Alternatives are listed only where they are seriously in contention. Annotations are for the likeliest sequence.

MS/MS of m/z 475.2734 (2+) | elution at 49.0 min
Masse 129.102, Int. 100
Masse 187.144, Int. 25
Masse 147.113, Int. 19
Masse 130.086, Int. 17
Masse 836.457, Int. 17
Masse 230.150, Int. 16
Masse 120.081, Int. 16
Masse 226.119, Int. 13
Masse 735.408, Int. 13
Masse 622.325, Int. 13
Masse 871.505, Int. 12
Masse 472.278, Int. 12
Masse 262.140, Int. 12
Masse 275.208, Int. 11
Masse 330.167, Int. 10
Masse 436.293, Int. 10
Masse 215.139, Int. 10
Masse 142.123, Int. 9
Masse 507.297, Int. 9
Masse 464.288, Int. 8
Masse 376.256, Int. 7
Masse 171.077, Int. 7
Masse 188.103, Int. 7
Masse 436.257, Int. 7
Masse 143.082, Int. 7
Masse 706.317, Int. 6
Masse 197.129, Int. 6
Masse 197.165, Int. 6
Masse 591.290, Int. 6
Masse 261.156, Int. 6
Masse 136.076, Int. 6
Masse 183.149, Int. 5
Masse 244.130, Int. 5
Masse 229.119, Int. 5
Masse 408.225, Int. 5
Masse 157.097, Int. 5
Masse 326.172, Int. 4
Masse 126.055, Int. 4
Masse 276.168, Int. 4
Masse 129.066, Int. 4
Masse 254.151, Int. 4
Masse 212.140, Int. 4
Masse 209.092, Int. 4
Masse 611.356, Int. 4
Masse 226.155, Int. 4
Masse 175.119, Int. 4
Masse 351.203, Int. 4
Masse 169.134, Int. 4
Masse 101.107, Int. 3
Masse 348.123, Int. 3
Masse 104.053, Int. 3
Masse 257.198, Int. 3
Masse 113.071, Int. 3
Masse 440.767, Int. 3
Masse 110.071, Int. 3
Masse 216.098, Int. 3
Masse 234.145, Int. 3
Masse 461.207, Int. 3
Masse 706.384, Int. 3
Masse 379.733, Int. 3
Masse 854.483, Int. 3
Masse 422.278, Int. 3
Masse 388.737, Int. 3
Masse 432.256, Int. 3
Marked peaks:
147.113  y(1)
275.208  y(2)
376.256  y(3)
507.297  y(4)
254.151  y(4)²⁺
622.325  y(5)
735.408  y(6)
836.457  y(7)
215.139  b(2)
129.102  y(1)-H2O
130.086  y(1)-NH3
257.198  y(2)-H2O
197.129  b(2)-H2O
187.144  a(2)
330.167  int. TLD
348.123  int. DMT
461.207  int. TLDM
101.107  imm(K)
104.053  imm(M)
Best match: ITLDMTKK
Conf.: high
Modified residues: none | Elemental formula: C41H76N10O13S | Theoretical neutral mass: 948.5314 Da | Error: +0.9 ppm | Share of listed intensity explained: 51% | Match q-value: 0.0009 | Protein: OmpA family protein (HMPREF0397_0908, D5RCH3) | Position in protein: 76-83 | Neutral mass: 948.532 Da

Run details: Species of origin: Fusobacterium nucleatum subsp. nucleatum ATCC 23726. Experimental condition: strain: ATCC 23726; material: cells; genome: NZ_CP028109.1. Protease for the digest: trypsin. Peptides were fragmented with HCD and the spectra were recorded on Orbitrap Fusion.